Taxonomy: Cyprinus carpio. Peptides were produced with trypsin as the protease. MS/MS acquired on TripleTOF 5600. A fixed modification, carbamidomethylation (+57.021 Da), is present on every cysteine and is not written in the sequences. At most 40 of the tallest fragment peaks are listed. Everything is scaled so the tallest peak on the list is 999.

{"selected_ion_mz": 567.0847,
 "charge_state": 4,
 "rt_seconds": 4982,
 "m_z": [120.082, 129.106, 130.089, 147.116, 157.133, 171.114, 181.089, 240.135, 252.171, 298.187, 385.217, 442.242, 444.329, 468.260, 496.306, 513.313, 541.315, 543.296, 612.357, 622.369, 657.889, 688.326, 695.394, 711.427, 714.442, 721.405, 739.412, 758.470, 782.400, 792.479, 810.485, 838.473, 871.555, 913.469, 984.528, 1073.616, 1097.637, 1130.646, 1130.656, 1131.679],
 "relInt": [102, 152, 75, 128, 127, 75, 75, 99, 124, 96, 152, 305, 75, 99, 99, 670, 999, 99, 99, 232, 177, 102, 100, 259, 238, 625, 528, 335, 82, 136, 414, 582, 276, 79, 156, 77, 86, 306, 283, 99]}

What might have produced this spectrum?
  RVEGVPTVIALGSDLGKEILAK [near certain, 99%]

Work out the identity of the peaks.
b5	541.315
a5	513.313
b7-H2O	721.405
b8	838.473
b7	739.412
a8	810.485
y7	758.470
y11	1130.646
b4	442.242
y8	871.555
y12++	622.369
y13++	657.889
b3	385.217
y10	1073.616
internal LG	171.114